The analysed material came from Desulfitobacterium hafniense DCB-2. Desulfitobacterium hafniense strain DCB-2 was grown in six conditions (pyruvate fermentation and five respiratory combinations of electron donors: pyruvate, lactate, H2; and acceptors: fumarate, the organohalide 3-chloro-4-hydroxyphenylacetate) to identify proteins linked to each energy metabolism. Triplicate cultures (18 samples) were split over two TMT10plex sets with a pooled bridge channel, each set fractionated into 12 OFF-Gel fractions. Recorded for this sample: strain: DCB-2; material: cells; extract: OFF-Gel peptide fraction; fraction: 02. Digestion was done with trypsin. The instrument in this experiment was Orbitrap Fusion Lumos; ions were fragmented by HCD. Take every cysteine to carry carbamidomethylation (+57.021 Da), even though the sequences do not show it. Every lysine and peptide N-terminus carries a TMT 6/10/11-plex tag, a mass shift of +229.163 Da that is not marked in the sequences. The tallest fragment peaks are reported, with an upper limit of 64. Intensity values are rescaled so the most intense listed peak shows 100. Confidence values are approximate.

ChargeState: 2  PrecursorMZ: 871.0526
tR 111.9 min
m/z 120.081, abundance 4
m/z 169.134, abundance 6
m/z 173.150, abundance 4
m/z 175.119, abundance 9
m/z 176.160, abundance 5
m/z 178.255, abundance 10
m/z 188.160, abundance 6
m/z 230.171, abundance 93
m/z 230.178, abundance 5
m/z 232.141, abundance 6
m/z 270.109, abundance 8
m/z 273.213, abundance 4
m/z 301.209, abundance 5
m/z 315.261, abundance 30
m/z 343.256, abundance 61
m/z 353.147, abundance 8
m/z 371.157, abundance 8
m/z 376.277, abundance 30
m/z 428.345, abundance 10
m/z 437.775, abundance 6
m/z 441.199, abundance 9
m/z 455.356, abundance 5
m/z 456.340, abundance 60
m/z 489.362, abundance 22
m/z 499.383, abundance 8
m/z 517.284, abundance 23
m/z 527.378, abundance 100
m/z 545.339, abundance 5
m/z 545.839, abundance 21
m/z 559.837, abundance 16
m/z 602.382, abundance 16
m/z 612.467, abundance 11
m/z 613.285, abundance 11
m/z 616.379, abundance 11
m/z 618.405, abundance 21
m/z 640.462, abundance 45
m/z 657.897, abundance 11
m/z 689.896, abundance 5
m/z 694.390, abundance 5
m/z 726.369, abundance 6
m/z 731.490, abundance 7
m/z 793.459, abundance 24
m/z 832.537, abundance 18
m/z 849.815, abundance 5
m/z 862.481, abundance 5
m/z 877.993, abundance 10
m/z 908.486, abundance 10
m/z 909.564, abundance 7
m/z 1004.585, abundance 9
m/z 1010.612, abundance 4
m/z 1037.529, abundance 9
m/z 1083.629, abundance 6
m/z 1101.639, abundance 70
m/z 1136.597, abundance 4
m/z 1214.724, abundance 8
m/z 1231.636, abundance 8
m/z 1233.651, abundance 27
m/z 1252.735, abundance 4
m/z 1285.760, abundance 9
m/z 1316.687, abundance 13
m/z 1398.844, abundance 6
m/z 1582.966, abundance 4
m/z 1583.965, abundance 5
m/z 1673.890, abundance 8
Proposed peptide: LIALPGDTIEIK
Assignment confidence: very strong, 99%
Modifications: only the fixed ones; Cleavages seen: 10 of 11; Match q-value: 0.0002; Protein's organism: Desulfitobacterium hafniense; Precursor neutral mass: 1740.091 Da
Annotation: [(230.171, "whole tag"), (270.109, "int. PGD"), (315.261, "a1"), (343.256, "b1"), (371.157, "int. PGDT"), (376.277, "y1"), (428.345, "a2"), (456.340, "b2"), (489.362, "y2"), (499.383, "a3"), (527.378, "b3"), (612.467, "a4"), (613.285, "int. PGDTIE"), (618.405, "y3"), (640.462, "b4"), (731.490, "y4"), (832.537, "y5"), (909.564, "b7"), (1004.585, "y7"), (1010.612, "b8"), (1083.629, "y8-18"), (1101.639, "y8"), (1214.724, "y9"), (1252.735, "b10"), (1285.760, "y10"), (1398.844, "y11")]